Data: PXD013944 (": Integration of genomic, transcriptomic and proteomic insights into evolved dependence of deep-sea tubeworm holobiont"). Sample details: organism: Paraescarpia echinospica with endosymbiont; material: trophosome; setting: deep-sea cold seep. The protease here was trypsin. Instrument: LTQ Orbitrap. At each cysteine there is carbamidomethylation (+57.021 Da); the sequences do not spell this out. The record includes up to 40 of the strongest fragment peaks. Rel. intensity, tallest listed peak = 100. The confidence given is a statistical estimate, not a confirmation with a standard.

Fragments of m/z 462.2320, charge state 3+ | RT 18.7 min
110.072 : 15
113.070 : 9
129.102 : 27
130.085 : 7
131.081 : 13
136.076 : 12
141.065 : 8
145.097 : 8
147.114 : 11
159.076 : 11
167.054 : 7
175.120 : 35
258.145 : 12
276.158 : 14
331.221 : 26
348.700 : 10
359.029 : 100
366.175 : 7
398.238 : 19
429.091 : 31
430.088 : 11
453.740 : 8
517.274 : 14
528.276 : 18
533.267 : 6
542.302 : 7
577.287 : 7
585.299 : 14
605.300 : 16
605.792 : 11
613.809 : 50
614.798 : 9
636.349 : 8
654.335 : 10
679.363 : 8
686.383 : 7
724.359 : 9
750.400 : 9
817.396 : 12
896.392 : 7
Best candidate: GTGNMEVHLDRR
Estimated confidence: firm, 99%
Runners-up: nothing close
Monoisotopic mass: 1383.6677 Da | Precursor error: +4.6 ppm | Share of listed intensity explained: 42% | Precursor neutral mass: 1383.674 Da
Peak labels: 110.072 = imm. H | 131.081 = a2 | 141.065 = b2-H2O | 159.076 = b2 | 175.120 = y1 | 331.221 = y2 | 348.700 = y5^2 | 398.238 = y6^2 | 528.276 = y8^2 | 542.302 = y4-NH3 | 585.299 = y9^2 | 605.300 = y10-NH3^2 | 605.792 = b11^2 | 613.809 = y10^2 | 679.363 = y5-NH3